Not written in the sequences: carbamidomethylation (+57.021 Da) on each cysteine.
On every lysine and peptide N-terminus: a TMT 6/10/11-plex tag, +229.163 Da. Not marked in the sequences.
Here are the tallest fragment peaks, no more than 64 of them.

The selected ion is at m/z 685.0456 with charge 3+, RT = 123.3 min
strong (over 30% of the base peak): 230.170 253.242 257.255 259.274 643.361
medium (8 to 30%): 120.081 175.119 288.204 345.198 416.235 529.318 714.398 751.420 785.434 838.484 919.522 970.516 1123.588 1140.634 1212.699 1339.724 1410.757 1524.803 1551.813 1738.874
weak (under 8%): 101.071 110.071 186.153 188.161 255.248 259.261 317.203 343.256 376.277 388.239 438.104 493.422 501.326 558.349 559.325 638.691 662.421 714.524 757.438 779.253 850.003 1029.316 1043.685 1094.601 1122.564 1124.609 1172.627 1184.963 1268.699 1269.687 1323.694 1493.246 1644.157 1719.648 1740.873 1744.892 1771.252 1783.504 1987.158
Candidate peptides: {"DALNAAQGFQEFKR": "99%"}
Precursor mass error: -0.4 ppm; Intensity explained: 38%; Bonds covered: 9 of 13; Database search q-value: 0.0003; Measured neutral mass: 2052.115 Da
Labelled peaks:
230.170  tag ion
643.361  b4
714.398  b5
416.235  b2
1339.724  y9
529.318  b3
785.434  b6
1524.803  y11
919.522  y5-NH3
345.198  b1
175.119  y1
1140.634  y7
120.081  immonium F
970.516  b8
1410.757  y10
101.071  immonium Q
1268.699  y8
317.203  a1
501.326  a3
388.239  a2
757.438  a6
662.421  y3-NH3

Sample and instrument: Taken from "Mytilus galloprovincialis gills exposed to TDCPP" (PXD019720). The origin of the sample is Mytilus galloprovincialis. Sample details: run type: fraction series; material: gills; mixed conditions: control, solvent control (acetone) and TDCPP 10 µg/L at 7 and 28 days; extract: high pH reversed-phase peptide fraction; fraction: fraction 6. Digestion was done with trypsin. The experiment used LTQ Orbitrap Elite as its mass spectrometer.